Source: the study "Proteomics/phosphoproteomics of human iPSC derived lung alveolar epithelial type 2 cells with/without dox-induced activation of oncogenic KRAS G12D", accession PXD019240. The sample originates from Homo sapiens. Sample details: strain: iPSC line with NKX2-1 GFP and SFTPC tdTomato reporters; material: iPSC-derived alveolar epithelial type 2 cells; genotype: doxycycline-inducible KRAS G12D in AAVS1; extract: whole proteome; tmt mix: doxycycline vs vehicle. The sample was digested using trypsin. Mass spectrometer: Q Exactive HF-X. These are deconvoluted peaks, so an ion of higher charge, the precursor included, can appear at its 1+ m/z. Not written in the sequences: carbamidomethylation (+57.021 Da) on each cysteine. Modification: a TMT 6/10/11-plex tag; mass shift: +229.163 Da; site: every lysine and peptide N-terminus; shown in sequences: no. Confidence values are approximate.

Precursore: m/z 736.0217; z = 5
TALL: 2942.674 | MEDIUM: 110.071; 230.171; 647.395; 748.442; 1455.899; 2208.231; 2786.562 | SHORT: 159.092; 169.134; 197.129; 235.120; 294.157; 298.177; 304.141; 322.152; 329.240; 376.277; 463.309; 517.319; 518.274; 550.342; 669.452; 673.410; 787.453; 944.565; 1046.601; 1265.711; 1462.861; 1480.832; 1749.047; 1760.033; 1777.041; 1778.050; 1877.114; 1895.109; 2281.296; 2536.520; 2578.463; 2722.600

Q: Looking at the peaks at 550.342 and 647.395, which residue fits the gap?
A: Spacing 97.053 -> proline (P), residue mass 97.053.

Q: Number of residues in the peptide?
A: It contains 29 residues.

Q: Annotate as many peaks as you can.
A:
376.277: y1 +K
463.309: y2 +S
550.342: y3 +S
647.395: y4 +P
748.442: y5 +T
944.565: y7 +PV
1265.711: y10 +PSH
2578.463: y20
329.240: b1 +V
517.319: b3 +TS
673.410: b5 +VG
787.453: b6 +N
1455.899: b10
1777.041: b13 +PHS
2281.296: b18-NH3
1749.047: a13
298.177: internal-LPS
304.141: internal-PHS-H2O
322.152: internal-PHS
518.274: internal-PHSVP
669.452: internal-PTIK
110.071: imm. H
230.171: intact tag
1778.050: b13 iso1

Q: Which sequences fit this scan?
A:
1) VTSVGNPTIKPHSVPSHTLPSHPVTPSSK (confidence 99%)